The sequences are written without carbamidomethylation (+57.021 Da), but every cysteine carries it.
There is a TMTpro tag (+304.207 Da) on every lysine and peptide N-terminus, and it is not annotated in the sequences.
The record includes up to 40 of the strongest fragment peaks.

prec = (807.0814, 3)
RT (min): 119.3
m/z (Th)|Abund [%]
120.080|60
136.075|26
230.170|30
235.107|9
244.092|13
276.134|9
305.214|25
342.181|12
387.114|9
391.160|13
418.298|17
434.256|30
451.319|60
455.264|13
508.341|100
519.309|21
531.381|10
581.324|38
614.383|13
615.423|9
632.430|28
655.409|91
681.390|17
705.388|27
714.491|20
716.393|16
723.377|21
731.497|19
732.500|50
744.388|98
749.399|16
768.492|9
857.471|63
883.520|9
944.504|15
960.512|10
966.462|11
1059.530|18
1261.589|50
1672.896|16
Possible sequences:
  EFYLSDSDFQDIFGK: confident, 99%
PTMs: only the fixed ones | Theoretical neutral mass: 2418.2240 Da | Mass error: -0.7 ppm | Explained intensity: 66% | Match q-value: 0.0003 | Protein's organism: Mus musculus | Neutral mass: 2418.222 Da | Order not fixed by the main ion series: S7-D8, F9-Q10
Peak labels: 508.341 = y2 | 744.388 = b3 | 655.409 = y3 | 857.471 = b4 | 451.319 = y1 | 120.080 = immonium F | 1261.589 = b8 | 581.324 = b2 | 434.256 = b1 | 136.075 = immonium Y | 305.214 = whole tag | 1059.530 = b6 | 716.393 = a3 | 944.504 = b5 | 391.160 = internal-DFQ | 244.092 = internal-QD | 768.492 = y4 | 276.134 = internal-FQ | 883.520 = y5

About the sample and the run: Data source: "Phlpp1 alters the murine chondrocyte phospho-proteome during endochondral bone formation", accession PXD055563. The sample comes from Mus musculus. Proteins were digested with trypsin. Instrument of acquisition: Orbitrap Fusion Lumos.